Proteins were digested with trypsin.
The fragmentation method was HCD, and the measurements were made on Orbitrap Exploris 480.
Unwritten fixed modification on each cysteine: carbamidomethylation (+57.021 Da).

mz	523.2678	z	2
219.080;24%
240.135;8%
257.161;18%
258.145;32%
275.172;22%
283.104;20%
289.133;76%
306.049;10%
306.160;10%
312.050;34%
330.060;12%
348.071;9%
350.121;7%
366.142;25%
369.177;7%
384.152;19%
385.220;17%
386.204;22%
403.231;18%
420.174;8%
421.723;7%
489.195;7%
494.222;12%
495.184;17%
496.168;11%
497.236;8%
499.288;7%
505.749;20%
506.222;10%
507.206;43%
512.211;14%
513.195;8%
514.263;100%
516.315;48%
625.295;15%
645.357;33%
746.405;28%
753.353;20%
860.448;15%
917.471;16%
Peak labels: {"257.161": "y(2)-H2O", "258.145": "y(2)-NH3", "275.172": "y(2)", "283.104": "b(3)-NH3", "384.152": "b(4)-NH3", "385.220": "y(3)-H2O", "386.204": "y(3)-NH3", "403.231": "y(3)", "421.723": "y(7)-H2O(2+)", "499.288": "y(4)-NH3", "512.211": "b(5)-H2O", "513.195": "b(5)-NH3", "514.263": "prec-H2O(2+)", "516.315": "y(4)", "625.295": "b(6)-H2O", "645.357": "y(5)", "746.405": "y(6)", "753.353": "b(7)-H2O", "860.448": "y(7)", "917.471": "y(8)"}
Interpretation: QGNTELQQK
Match probability: 99%
Modified residues: none
Elemental formula: C42H72N14O17
Calculated mass: 1044.5200 Da
Share of listed intensity explained: 57%
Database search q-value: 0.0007